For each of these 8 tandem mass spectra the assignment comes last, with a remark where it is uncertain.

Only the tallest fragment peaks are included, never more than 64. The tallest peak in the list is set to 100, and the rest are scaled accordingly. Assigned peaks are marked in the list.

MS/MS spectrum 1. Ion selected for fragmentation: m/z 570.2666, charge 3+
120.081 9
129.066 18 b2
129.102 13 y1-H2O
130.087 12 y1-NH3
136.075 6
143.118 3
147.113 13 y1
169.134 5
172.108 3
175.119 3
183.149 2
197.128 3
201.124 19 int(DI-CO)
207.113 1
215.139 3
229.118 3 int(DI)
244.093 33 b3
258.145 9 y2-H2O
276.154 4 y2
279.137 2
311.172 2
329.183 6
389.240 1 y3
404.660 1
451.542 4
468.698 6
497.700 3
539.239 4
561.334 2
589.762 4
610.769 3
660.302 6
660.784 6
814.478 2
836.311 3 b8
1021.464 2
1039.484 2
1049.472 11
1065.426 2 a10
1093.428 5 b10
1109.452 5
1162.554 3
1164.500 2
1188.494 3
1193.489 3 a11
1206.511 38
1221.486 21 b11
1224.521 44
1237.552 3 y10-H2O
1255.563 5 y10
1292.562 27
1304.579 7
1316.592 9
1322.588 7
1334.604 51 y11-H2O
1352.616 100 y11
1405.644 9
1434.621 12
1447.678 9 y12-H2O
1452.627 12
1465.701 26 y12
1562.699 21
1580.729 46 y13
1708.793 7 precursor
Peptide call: GADIPSEQWAQVIEK + a calcium ion in place of two protons (+37.947 Da) (site open) 90%

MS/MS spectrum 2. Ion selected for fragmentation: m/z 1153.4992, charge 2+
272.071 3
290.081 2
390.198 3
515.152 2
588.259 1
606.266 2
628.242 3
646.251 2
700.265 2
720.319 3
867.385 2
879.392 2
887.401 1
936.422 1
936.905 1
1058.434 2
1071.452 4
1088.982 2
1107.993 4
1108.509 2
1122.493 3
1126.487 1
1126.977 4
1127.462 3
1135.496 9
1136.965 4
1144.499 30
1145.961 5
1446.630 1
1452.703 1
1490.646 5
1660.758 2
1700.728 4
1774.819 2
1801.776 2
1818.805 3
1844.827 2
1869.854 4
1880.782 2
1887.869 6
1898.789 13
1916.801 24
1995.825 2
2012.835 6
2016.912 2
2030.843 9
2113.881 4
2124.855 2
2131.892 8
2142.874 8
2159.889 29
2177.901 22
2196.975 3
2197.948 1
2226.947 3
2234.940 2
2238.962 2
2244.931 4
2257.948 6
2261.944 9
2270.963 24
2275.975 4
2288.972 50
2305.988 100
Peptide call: unknown

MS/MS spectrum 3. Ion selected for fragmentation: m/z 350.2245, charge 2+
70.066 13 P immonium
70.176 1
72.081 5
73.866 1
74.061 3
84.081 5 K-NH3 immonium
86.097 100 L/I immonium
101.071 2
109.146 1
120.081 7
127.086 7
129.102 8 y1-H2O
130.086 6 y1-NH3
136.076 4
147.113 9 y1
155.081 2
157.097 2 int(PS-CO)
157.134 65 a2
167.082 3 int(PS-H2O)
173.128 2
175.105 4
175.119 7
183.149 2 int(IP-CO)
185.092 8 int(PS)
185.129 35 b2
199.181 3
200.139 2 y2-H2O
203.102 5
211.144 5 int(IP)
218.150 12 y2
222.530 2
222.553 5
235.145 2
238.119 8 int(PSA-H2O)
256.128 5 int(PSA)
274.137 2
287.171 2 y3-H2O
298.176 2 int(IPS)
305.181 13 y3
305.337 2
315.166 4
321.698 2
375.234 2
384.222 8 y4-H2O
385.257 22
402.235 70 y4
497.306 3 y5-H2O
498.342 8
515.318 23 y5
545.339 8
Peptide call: ALIPSAK 99%

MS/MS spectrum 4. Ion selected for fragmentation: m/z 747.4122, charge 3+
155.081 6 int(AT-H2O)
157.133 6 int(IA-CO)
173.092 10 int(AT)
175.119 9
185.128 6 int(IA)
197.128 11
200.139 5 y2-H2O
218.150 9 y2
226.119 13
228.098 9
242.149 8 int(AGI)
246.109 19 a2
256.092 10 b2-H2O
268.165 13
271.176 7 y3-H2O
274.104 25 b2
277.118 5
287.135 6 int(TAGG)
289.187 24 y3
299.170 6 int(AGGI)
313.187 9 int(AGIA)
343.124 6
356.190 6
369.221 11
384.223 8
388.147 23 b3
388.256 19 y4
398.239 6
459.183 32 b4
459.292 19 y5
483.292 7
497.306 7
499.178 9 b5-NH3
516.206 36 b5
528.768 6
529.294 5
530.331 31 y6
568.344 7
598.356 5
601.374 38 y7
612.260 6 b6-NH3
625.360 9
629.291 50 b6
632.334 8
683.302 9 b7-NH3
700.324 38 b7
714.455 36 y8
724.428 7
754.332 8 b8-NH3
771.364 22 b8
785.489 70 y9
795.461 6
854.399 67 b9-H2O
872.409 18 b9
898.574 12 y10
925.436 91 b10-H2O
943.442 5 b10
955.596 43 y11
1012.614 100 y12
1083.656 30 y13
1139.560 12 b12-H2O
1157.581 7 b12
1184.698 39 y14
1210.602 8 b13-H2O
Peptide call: [+57.0215]-SENAGIAATAITAGGIALAAAVAAK 60%; alternatively SE[+57.0215]NAGIAATAITAGGIALAAAVAAK 10%
Same sequence; the site is what is uncertain.

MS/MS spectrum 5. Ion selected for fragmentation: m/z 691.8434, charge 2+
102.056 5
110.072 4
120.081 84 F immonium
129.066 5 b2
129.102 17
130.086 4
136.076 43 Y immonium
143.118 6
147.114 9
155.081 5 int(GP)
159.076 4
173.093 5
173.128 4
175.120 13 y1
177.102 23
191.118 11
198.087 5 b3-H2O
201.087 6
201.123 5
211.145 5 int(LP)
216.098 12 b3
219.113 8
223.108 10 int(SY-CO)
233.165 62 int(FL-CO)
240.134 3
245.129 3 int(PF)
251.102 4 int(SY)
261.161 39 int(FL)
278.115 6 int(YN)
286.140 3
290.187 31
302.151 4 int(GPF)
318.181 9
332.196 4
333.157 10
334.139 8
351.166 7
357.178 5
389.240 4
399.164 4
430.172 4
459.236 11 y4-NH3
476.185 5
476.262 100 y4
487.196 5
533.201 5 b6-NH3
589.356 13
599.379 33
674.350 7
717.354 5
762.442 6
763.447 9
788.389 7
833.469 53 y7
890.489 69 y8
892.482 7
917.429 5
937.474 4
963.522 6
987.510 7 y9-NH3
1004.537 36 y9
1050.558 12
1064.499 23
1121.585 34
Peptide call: AGSYNGPFLPGFR 99%

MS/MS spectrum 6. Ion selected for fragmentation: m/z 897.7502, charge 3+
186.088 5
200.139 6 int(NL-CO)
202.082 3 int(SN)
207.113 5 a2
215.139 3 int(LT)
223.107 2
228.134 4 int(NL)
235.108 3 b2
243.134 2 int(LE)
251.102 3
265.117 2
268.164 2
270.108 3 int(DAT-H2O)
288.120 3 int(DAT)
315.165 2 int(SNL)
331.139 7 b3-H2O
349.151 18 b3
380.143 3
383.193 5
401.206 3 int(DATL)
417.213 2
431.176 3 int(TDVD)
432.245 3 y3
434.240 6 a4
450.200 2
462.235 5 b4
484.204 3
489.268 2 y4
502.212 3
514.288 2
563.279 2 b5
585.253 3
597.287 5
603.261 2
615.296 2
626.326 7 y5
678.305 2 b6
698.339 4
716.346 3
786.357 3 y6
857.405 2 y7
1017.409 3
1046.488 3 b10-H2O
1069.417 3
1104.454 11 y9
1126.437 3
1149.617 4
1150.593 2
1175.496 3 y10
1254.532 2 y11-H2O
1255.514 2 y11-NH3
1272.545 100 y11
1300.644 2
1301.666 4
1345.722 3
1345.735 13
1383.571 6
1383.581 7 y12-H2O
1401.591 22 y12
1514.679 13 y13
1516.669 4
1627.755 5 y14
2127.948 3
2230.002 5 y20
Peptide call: FSNLTDVDATLLEPASC[+57.0215]AC[+57.0215]HGLD[+57.0215]K 45%; alternatively FSNLTDVDATLLEPASC[+57.0215]AC[+57.0215]H[+57.0215]GLDK 20%; alternatively FSNLTDVDATLLEPASC[+57.0215]AC[+57.0215]HGLDK[+57.0215] 5%
Same sequence; the site is what is uncertain.

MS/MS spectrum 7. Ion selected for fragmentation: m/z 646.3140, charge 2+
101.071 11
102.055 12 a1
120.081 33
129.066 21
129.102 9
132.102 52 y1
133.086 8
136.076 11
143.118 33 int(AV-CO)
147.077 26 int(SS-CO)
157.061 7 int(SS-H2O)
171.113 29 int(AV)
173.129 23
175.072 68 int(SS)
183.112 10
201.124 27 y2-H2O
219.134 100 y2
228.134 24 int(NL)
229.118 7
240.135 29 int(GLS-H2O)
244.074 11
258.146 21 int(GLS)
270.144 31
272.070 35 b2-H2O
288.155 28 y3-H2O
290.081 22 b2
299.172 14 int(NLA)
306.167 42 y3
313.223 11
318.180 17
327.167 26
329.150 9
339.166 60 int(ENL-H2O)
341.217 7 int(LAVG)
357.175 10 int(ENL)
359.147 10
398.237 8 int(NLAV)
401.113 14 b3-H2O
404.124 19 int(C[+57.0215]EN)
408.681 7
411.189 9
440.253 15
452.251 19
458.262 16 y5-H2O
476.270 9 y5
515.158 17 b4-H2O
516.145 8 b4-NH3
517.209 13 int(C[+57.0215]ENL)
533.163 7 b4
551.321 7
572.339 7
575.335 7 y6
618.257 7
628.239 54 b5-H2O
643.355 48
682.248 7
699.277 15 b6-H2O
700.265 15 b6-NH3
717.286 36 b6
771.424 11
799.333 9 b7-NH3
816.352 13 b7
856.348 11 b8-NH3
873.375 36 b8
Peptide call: EC[+57.0215]ENLAVGLSSL 99%

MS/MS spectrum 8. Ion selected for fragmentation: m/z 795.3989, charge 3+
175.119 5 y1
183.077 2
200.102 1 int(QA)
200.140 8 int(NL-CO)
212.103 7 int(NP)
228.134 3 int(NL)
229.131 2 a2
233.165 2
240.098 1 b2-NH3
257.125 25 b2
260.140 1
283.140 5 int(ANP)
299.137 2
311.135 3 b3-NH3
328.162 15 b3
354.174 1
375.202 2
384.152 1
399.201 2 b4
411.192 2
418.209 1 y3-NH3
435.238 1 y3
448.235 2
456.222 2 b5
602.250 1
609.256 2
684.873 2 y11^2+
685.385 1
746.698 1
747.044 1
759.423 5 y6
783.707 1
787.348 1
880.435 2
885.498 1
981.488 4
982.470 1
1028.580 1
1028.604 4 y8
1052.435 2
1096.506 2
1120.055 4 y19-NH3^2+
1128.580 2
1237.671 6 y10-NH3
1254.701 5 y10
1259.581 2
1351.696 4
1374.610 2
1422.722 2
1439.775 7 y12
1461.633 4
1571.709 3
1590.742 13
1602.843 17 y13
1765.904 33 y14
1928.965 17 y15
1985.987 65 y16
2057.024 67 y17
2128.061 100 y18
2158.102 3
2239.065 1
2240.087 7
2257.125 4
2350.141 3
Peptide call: [+57.0215]-AQAAGYYYANPELRPNLPYR 70%

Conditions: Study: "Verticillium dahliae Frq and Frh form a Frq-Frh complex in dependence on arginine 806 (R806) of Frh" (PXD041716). The analysed material came from Verticillium dahliae JR2. Protein digestion was performed with trypsin. Instrument | Q Exactive HF. Where isotope peaks gave a fragment's charge, it was converted to its singly charged m/z.